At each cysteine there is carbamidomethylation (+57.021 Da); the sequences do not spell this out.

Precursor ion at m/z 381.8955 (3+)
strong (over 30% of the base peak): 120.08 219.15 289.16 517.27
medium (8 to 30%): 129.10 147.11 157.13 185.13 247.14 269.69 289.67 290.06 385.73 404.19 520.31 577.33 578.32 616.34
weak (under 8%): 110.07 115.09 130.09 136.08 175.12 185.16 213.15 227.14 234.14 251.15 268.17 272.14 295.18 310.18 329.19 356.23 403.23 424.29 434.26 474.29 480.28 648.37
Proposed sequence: LKGGPLGSSLSK, fairly confident, 90%
Mods: none; Chemical formula: C50H90N14O16; Theoretical neutral mass: 1142.6659 Da; Precursor error: -1.1 ppm; Cleavages seen: 5 of 11; Precursor neutral mass: 1142.665 Da; Residues the ladder does not order: L1-G4, L6-S8, S9-L10
Identified fragments:
ion	m/z
y1-H2O	129.10
y1-NH3	130.09
y1	147.11
b5²⁺	227.14
y2	234.14
b4	356.23
y4	434.26

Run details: Proteins were digested with trypsin. Mass spectrometer: Orbitrap Exploris 480. Fragmentation method: HCD.